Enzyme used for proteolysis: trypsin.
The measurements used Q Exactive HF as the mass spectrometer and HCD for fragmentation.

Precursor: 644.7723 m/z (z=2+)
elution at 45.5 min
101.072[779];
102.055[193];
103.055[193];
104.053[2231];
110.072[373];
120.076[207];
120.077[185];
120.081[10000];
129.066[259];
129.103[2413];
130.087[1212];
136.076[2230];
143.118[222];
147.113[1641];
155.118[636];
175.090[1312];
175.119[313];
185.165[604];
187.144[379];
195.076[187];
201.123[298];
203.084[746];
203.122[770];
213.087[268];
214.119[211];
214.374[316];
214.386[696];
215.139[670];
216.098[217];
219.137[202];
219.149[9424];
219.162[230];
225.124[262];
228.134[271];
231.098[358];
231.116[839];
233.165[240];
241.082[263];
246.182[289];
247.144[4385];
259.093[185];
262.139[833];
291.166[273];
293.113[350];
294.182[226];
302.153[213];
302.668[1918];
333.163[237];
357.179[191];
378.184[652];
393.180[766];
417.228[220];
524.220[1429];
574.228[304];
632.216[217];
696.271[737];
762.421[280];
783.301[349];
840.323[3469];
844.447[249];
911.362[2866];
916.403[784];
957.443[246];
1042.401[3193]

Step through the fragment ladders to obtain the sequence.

The precursor sits at m/z 644.7723 with charge 2+, so the neutral mass is 1287.530 Da.

y ions: C-terminus first, starting mass water plus a proton (19.018):
y1 147.113: +128.095 = K
y2 262.139: +115.026 = D
y3 393.180: +131.041 = M
y4 524.220: +131.040 = M
y6 696.271: +172.051 = a gap that may be D + G (this step gives no order)
y7 783.301: +87.030 = S
y8 840.323: +57.022 = G
y9 911.362: +71.039 = A
y10 1042.401: +131.039 = M
Going from the last y ion to the whole peptide (MH+): 246.14 = a gap that may be F + V (this step gives no order)

Reading from the N-terminal end, the b series starts at a proton (1.007):
b2 247.144: +246.137 = a gap that may be F + V (this step gives no order)
b3 378.184: +131.040 = M

These steps get as far as <gap 246.137>MAGS<gap 172.051>MMDK, leaving the gaps open.

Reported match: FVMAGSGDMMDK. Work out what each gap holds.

The gap of 246.137 is FV, calculated 246.137.
The gap of 172.051 is GD, calculated 172.048.
The whole peptide comes to 1287.530 Da, against 1287.530 measured.

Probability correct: 99%
Assigned peaks: 101.072 int AG-CO | 104.053 immonium M | 120.081 immonium F | 129.066 int AG | 129.103 y1-H2O | 130.087 y1-NH3 | 147.113 y1 | 175.090 int MA-CO | 203.084 int MA | 203.122 int VM-CO | 216.098 int AGS | 219.149 a2 | 231.116 int VM | 247.144 b2 | 262.139 y2 | 302.153 int VMA | 378.184 b3 | 393.180 y3 | 524.220 y4 | 696.271 y6 | 783.301 y7 | 840.323 y8 | 911.362 y9 | 1042.401 y10